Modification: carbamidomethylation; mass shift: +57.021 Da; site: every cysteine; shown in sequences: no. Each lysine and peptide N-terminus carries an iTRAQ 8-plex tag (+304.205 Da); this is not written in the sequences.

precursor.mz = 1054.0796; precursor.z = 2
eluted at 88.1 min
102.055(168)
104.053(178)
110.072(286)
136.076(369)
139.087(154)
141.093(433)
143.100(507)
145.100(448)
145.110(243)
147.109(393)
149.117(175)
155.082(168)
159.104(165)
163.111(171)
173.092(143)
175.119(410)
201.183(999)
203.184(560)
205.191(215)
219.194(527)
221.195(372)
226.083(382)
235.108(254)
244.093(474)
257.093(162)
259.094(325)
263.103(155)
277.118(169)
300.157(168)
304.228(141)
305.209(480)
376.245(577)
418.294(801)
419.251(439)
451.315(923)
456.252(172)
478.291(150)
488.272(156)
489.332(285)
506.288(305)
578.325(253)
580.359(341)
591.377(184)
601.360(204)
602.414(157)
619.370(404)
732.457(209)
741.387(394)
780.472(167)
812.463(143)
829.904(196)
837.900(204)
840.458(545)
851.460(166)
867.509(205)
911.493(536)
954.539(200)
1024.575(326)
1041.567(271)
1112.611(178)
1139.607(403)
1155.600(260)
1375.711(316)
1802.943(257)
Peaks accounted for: E immonium = 102.06; y1 = 175.12; b1 = 419.25; a2 = 478.29; b2-18 = 488.27; b2 = 506.29; a3 = 591.38; b3-18 = 601.36; b3 = 619.37; b4 = 732.46; y7-18 = 812.46; y12 = 1375.71
Matches: {"NSLISSLEEEVSILNR": 0.90}
PTMs: only the fixed ones; Calculated mass: 2106.1475 Da; Error: -1.4 ppm; Cleavages seen: 5 of 15; Source protein: Nuclear mitotic apparatus protein 1 (NUMA1, Q14980); Location: 1224-1239; Species: Homo sapiens; Observed mass: 2106.145 Da; Order taken from the database: S5-N15

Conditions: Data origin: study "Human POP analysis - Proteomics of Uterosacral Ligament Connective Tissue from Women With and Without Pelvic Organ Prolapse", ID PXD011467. Species sampled: Homo sapiens. Proteins were cut into peptides with trypsin. MS instrument: Q Exactive.